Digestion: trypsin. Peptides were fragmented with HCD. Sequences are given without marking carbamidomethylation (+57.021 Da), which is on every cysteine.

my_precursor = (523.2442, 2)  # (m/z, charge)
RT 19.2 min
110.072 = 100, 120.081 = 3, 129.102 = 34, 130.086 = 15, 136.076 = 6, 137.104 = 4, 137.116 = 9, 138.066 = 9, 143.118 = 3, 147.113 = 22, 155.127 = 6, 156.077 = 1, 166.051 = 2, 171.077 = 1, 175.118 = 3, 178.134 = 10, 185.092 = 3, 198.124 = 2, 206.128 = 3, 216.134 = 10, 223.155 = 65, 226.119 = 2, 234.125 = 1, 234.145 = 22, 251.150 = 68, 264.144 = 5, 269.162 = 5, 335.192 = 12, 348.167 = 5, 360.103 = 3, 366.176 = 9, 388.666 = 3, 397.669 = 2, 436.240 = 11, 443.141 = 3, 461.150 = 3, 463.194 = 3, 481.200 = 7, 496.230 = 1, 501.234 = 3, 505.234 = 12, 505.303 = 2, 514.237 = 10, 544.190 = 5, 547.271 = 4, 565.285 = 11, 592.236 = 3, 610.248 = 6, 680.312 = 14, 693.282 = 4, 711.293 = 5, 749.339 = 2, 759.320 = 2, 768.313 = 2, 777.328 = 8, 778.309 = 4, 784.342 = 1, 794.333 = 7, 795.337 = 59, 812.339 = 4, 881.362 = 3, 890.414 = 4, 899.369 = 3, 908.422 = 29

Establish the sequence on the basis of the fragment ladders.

The uncharged mass of the precursor at m/z 523.2442 (2+) is 1044.474 Da.

The y ladder begins at 19.018 (water plus a proton) and is read from the C-terminus:
y1 147.113: +128.095 = K
y2 234.145: +87.032 = S
y3 335.192: +101.047 = T
y4 436.240: +101.048 = T
y5 565.285: +129.045 = E
y6 680.312: +115.027 = D
y7 795.337: +115.025 = possibly D
y8 908.422: +113.085 = L/I
From the final y ion to the full peptide (MH+): 137.06 = H

Start at 1.007 (a proton) and follow the b series from the N-terminus:
b2 251.150: +250.143 = possibly H + L/I
b3 366.176: +115.026 = possibly D
b4 481.200: +115.024 = D
b5 610.248: +129.048 = E
b6 711.293: +101.045 = T
b7 812.339: +101.046 = T
b8 899.369: +87.030 = S
Step from the final b ion to the whole peptide (MH+ - H2O): 128.10 = K

Combined: HL<115.026>DETTSK. These steps give only the mass of each gap. Each L may be isoleucine.

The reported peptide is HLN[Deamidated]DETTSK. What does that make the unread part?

115.026 = N[Deamidated] (calculated 115.027)
Calculated mass 1044.472 Da; observed 1044.474 Da.

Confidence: 0.99
Assignments: y_1 = 147.11, y_2 = 234.15, y_3 = 335.19, y_4 = 436.24, y_5 = 565.29, y_6 = 680.31, y_7 = 795.34, y_8 = 908.42, b_2 = 251.15, b_3 = 366.18, b_4 = 481.20, b_5 = 610.25, b_6 = 711.29, b_7 = 812.34, b_8 = 899.37, y_1-H2O = 129.10, y_1-NH3 = 130.09, y_2-H2O = 216.13, y_5-H2O = 547.27, y_7-H2O = 777.33, y_7-NH3 = 778.31, y_8-H2O = 890.41, b_3-H2O = 348.17, b_4-H2O = 463.19, b_5-H2O = 592.24, b_6-H2O = 693.28, b_7-H2O = 794.33, b_7-H2O++ = 397.67, b_8-H2O = 881.36, a_2 = 223.16, a_7 = 784.34, precursor-H2O++ = 514.24, int N[Deamidated]DE = 360.10, int N[Deamidated]DET = 461.15, imm. H = 110.07